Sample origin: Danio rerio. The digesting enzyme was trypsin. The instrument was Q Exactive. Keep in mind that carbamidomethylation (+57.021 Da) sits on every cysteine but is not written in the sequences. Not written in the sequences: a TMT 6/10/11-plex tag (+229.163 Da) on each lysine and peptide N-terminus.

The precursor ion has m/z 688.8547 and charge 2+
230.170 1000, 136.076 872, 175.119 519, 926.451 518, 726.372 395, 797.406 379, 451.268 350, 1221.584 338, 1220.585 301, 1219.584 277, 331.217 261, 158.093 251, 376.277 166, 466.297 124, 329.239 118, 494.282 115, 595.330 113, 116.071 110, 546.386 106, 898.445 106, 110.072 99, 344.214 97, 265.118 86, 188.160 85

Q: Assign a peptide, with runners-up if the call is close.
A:
1. TYTMAEYLR | 99%

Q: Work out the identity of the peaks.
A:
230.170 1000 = whole tag, 136.076 872 = imm(Y), 175.119 519 = y1, 926.451 518 = b6, 726.372 395 = b4, 797.406 379 = b5, 451.268 350 = y3, 1221.584 338 = ?, 1220.585 301 = ?, 1219.584 277 = ?, 331.217 261 = b1, 158.093 251 = y1-NH3, 376.277 166 = ?, 466.297 124 = ?, 329.239 118 = ?, 494.282 115 = b2, 595.330 113 = b3, 116.071 110 = ?, 546.386 106 = ?, 898.445 106 = ?, 110.072 99 = ?, 344.214 97 = ?, 265.118 86 = int(YT), 188.160 85 = ?

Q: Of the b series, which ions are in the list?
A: b1, b2, b3, b4, b5 and b6.

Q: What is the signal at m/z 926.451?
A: You are looking at b6 at m/z 926.451, which corresponds to the first 6 residues (TYTMAE), charge 1+.

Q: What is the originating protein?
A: Profilin (pfn2b, Q802D5), residues 128 to 136.

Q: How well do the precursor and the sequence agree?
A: A theoretical m/z of 688.8577 puts the error at -4.4 ppm.